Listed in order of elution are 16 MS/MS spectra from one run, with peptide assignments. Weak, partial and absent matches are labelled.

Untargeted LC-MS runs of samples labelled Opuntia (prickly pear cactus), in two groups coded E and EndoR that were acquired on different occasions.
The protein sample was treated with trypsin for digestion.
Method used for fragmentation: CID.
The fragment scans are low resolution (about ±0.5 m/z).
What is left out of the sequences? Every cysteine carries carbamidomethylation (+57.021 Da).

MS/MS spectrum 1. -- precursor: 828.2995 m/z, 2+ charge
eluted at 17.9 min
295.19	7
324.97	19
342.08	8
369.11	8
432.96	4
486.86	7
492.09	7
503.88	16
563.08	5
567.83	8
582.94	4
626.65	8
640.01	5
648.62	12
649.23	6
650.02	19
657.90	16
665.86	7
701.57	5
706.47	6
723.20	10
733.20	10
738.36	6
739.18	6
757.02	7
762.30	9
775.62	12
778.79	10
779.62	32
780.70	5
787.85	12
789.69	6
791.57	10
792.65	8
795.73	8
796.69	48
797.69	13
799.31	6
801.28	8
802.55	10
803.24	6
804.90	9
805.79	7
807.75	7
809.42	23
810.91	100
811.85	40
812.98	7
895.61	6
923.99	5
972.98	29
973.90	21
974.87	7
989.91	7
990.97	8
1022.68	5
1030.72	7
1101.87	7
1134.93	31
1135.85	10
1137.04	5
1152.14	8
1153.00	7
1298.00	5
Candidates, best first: no reliable match
Observed mass: 1654.584 Da

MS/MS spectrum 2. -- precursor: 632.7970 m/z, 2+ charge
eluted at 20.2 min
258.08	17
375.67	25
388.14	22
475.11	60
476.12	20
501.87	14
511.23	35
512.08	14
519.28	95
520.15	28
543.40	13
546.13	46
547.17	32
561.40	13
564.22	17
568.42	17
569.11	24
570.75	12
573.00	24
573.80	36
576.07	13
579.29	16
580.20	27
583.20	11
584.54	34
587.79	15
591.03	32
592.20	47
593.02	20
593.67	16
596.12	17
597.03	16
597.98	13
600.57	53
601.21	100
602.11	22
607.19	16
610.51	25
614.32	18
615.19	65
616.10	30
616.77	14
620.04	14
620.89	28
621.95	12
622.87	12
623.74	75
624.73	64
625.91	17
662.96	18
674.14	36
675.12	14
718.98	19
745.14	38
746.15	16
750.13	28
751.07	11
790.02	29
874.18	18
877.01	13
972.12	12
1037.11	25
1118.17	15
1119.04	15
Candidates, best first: no confident match
Observed mass: 1263.579 Da

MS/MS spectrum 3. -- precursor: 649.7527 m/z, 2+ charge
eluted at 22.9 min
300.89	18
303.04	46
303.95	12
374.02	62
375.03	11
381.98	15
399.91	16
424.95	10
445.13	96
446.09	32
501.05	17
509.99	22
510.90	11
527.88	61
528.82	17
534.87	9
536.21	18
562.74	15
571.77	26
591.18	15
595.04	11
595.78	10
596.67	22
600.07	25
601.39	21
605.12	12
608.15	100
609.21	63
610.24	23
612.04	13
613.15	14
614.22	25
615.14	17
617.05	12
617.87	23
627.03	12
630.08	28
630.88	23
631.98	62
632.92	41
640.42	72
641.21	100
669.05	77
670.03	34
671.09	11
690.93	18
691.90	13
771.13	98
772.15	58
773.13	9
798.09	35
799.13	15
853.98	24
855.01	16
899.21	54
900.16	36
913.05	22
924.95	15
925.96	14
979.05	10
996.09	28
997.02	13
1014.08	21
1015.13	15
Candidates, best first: unknown
Observed mass: 1297.491 Da

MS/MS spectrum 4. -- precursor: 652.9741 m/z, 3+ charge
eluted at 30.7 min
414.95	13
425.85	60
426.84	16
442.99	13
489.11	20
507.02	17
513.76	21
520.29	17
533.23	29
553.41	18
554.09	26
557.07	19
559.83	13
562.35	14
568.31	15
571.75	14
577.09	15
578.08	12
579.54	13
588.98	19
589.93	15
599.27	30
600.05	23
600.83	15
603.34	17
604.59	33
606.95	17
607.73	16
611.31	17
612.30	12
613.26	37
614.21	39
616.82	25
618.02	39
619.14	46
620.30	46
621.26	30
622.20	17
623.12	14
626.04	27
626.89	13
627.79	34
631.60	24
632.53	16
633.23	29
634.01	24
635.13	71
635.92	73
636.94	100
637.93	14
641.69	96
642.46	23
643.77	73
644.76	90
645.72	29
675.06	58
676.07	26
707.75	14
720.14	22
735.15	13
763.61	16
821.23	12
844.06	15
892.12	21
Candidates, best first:
1. LQHDLITAM(+15.99)NEGEEANR (prob. 0.40)
2. another sequence or form (prob. 0.60)
Observed mass: 1955.900 Da
Ions assigned:
y4: 489.11
y6: 675.06
y9²⁺: 533.23
y11²⁺: 619.14
b9²⁺: 520.29
b11²⁺: 641.69
b16²⁺: 892.12

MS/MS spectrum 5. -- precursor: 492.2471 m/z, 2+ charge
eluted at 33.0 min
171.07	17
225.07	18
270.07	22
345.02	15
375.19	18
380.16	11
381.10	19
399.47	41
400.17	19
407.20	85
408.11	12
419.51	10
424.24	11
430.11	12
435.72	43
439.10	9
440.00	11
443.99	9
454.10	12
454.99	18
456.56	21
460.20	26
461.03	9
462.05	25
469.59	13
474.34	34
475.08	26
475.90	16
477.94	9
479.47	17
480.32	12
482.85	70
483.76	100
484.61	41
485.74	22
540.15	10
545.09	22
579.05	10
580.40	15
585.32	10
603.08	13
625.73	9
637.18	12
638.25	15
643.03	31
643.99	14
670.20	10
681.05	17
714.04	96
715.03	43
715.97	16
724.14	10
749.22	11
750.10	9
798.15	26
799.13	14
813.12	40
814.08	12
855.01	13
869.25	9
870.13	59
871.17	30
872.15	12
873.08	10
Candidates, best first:
1. IGVAM(+15.99)DFSK (prob. 0.75)
2. another sequence or form (prob. 0.25)
Observed mass: 982.480 Da
Ions assigned:
y3: 381.10
y5: 643.03
y6: 714.04
y7: 813.12
y7²⁺: 407.20
y8: 870.13
y8²⁺: 435.72
b2: 171.07
b3: 270.07
b6: 603.08
p-H2O²⁺: 482.85
y5+i: 643.99
y6+i: 715.03
y7+i: 814.08
y8+i: 871.17

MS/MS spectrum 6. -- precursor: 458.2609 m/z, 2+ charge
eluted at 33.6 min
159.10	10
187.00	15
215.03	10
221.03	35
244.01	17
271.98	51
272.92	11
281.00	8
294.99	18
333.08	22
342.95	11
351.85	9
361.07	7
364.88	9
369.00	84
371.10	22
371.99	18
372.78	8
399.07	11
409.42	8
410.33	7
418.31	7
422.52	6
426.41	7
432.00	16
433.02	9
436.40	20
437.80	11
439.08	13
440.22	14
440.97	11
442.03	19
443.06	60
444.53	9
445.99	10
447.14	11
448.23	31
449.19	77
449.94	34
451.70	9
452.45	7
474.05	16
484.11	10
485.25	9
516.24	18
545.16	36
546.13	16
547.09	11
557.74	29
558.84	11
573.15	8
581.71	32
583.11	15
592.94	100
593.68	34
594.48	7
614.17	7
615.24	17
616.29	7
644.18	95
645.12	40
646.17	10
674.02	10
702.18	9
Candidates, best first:
1. DGVVLVGEK (prob. 0.55)
2. another sequence or form (prob. 0.45)
Observed mass: 914.507 Da
Ions assigned:
y3: 333.08
y4: 432.00
y5: 545.16
y6: 644.18
b3: 271.98
b4: 371.10
b5: 484.11
b6: 583.11
a3: 244.01
p-H2O²⁺: 449.19
y5+i: 546.13
y6+i: 645.12

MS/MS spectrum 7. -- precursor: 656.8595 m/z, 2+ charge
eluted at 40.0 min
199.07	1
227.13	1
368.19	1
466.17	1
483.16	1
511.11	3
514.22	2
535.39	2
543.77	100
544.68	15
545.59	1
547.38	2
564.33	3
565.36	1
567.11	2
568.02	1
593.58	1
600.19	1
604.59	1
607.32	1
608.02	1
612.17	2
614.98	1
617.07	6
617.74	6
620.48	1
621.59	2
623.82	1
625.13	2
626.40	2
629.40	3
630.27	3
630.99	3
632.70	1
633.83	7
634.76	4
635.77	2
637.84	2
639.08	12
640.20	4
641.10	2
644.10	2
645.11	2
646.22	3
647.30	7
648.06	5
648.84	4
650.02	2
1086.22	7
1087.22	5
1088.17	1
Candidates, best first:
1. ILPENVQGDLSK (prob. 0.40)
2. another sequence or form (prob. 0.60)
Observed mass: 1311.704 Da
Ions assigned:
y6: 647.30
y10²⁺: 543.77
y6-H2O: 629.40

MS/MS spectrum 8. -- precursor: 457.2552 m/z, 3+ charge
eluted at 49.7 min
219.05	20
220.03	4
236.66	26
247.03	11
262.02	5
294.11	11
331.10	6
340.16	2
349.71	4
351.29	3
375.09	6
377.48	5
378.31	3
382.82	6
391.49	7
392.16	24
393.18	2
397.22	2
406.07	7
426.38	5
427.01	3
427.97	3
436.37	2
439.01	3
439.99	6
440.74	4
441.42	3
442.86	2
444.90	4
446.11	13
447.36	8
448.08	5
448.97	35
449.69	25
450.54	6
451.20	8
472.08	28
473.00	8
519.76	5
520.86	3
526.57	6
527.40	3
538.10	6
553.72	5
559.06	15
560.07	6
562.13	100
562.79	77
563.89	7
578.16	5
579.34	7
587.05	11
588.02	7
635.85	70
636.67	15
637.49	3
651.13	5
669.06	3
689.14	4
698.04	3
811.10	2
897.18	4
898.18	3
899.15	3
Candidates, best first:
1. VFAHQDILDLAK (prob. 0.45)
2. CLPQAKLSPSLR (prob. 0.10)
3. another sequence or form (prob. 0.45)
Observed mass: 1368.744 Da
Ions assigned (first sequence):
y3: 331.10
y4: 446.11
y5: 559.06
y10²⁺: 562.13
y11²⁺: 635.85
b2: 247.03
a2: 219.05
y8-NH3²⁺ or y8-H2O²⁺: 449.69
p-H2O³⁺: 451.20
y5+i: 560.07

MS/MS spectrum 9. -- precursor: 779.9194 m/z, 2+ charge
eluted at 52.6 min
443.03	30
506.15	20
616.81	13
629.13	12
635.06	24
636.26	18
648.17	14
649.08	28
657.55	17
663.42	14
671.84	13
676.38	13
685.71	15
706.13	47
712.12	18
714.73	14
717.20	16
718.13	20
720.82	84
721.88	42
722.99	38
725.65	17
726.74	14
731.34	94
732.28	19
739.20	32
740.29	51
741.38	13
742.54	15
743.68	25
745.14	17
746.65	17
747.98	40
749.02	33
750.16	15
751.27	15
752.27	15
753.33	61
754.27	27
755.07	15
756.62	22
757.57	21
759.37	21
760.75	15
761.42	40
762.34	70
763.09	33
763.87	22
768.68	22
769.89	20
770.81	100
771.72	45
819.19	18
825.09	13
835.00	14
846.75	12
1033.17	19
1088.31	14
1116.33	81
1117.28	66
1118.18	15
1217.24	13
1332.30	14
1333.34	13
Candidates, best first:
1. ILDTPSLLAEGSASGK (prob. 0.50)
2. another sequence or form (prob. 0.50)
Observed mass: 1557.824 Da
Ions assigned:
y6: 506.15
y7: 635.06
y8: 706.13
y9: 819.19
y12: 1116.33
y14: 1332.30
b4: 443.03
b7: 740.29
a7: 712.12
p-H2O²⁺: 770.81
b7+i: 741.38
y12+i: 1117.28
y14+i: 1333.34

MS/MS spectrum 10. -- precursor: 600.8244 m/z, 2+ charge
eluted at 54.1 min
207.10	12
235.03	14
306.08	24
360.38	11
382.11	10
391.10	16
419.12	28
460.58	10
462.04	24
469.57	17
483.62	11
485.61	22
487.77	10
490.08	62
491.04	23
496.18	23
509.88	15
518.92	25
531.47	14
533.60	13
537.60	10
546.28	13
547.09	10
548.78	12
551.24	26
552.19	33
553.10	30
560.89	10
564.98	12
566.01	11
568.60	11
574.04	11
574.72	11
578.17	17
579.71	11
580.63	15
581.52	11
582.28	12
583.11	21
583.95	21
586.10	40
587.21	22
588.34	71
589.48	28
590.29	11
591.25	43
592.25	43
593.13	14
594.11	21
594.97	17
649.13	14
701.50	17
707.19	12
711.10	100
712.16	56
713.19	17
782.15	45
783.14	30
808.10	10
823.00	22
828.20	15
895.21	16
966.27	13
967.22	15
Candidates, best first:
1. YAALAPLYYR (prob. 0.70)
2. another sequence or form (prob. 0.30)
Observed mass: 1199.634 Da
Ions assigned:
y5: 711.10
y6: 782.15
y7: 895.21
y8: 966.27
b2: 235.03
b3: 306.08
b4: 419.12
b5: 490.08
a2: 207.10
a4: 391.10
b5+i: 491.04
y5+i: 712.16

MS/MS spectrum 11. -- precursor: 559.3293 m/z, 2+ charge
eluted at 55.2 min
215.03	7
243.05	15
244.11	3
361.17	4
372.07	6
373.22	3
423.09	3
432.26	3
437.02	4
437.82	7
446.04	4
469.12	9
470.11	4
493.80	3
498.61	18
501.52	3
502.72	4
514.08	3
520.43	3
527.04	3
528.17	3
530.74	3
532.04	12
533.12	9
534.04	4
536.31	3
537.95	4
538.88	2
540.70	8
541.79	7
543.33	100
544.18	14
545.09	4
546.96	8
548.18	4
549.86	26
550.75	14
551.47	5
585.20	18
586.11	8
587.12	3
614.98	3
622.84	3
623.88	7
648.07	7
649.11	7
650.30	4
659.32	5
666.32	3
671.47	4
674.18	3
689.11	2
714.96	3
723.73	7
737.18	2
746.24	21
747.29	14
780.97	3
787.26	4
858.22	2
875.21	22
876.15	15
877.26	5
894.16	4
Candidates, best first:
1. IEEPILYIK (prob. 0.90)
Modified residues: none; Formula: C54H88N10O15; Precursor error: +0.9 ppm; Share of listed intensity explained: 19%; Backbone bonds with an ion: 5 of 8; Observed mass: 1116.644 Da
Ions assigned:
y3: 423.09
y4: 536.31
y6: 746.24
y7: 875.21
b2: 243.05
b3: 372.07
b4: 469.12
a2: 215.03
y7+i: 876.15

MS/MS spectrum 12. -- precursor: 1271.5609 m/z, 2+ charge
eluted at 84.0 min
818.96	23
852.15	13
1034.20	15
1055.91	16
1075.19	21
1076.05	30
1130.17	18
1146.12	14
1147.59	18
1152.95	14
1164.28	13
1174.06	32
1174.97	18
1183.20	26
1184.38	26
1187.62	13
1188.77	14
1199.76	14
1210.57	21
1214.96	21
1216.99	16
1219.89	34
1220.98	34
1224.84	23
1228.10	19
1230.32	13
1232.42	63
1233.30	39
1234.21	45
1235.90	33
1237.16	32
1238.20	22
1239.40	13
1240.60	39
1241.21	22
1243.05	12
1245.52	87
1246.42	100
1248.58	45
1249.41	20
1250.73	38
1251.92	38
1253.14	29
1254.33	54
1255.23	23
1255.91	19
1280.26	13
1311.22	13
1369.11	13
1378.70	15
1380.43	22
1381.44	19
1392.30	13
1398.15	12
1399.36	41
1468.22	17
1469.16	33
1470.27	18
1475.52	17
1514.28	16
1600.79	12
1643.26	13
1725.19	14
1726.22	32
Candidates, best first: no peptide assigned
Observed mass: 2541.107 Da

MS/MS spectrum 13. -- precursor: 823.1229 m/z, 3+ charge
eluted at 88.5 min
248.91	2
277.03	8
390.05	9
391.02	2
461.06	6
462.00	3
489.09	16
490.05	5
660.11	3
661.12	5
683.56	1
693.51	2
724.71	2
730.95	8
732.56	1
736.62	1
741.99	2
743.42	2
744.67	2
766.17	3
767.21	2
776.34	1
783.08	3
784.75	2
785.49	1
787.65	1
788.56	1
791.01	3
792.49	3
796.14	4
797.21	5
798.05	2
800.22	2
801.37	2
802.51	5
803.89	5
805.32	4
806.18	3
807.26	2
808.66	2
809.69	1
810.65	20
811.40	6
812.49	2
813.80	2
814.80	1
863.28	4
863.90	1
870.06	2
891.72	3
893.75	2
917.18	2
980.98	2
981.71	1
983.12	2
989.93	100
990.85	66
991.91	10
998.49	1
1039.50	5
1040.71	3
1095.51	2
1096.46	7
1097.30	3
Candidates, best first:
1. FELVPVGPLLPSAFLDGKDPLDK (prob. 0.85)
2. another sequence or form (prob. 0.15)
Modified residues: none; Formula: C117H183N25O33; Precursor error: +2.4 ppm; Share of listed intensity explained: 39%; Backbone bonds with an ion: 5 of 22; Observed mass: 2466.347 Da
Ions assigned:
y16²⁺: 863.28
y19²⁺: 989.93
y20²⁺: 1039.50
b2: 277.03
b3: 390.05
b4: 489.09
b15²⁺: 791.01
b3+i: 391.02
b4+i: 490.05

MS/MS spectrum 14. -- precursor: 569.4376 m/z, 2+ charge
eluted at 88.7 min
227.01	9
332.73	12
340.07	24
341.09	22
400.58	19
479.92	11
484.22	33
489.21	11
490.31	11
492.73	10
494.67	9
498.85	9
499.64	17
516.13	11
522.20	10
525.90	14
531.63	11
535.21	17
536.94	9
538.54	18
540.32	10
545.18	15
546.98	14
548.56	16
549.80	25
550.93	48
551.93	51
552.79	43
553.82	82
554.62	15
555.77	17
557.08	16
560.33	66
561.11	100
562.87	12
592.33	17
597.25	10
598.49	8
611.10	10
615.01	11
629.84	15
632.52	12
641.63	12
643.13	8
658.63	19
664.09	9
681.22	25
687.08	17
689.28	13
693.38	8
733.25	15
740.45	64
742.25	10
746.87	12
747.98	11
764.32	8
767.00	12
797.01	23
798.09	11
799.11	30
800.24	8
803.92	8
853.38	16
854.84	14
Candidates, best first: no peptide assigned
Observed mass: 1136.861 Da

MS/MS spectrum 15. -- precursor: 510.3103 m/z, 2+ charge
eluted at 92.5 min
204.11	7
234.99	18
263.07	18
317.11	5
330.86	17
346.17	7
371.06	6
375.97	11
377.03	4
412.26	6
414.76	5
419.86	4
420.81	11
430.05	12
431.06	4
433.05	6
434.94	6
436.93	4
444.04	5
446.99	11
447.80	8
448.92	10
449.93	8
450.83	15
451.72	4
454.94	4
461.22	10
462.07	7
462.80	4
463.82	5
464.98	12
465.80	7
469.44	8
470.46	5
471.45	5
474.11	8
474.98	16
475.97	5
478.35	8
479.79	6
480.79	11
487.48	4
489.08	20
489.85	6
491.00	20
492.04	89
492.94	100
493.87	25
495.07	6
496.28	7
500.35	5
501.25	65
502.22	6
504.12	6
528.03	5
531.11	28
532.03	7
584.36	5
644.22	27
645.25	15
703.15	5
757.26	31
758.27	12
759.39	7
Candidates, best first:
1. DFLLTLLGK (prob. 0.75)
2. another sequence or form (prob. 0.25)
Observed mass: 1018.606 Da
Ions assigned:
y2: 204.11
y3: 317.11
y4: 430.05
y5: 531.11
y6: 644.22
y7: 757.26
b2: 263.07
b3: 375.97
b4: 489.08
b6: 703.15
a2: 234.99
p-H2O²⁺: 501.25
y4+i: 431.06
y5+i: 532.03
y7+i: 758.27

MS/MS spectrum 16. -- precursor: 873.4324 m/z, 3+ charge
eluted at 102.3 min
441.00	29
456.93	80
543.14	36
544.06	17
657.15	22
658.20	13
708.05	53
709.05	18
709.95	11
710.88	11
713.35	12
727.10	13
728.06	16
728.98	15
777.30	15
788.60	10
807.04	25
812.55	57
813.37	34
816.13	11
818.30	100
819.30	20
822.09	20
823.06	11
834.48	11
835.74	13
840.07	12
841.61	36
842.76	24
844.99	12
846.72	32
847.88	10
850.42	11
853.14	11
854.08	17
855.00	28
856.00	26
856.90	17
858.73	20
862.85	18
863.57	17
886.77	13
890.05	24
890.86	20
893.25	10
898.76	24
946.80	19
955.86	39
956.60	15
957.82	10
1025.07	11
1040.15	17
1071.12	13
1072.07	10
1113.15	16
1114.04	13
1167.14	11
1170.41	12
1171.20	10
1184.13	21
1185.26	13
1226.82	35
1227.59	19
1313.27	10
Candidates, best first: not identified
Observed mass: 2617.275 Da